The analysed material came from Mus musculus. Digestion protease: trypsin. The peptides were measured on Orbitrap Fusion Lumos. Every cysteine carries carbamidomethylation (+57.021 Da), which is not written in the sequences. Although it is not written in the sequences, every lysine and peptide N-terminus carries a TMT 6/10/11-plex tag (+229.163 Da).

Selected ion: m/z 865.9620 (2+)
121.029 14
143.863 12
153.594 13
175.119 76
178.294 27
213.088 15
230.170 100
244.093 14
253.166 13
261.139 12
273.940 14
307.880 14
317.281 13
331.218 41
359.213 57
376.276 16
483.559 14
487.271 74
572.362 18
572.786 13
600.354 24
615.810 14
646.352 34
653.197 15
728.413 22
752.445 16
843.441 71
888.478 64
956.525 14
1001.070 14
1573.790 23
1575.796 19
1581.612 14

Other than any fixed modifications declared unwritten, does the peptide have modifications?
The answer is no.

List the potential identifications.
EQIQDLETQIER (99%)

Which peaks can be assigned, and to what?
175.119 is y1, 230.170 is intact tag, 244.093 is QD internal, 331.218 is a1, 359.213 is b1, 487.271 is b2, 572.362 is a3, 600.354 is b3, 646.352 is y5, 728.413 is b4, 843.441 is b5, 888.478 is y7, 956.525 is b6

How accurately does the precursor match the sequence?
We calculate m/z 865.9597, so the error is +2.6 ppm.

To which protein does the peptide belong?
A-kinase anchor protein 9 (Akap9, Q70FJ1), residues 2282 to 2293.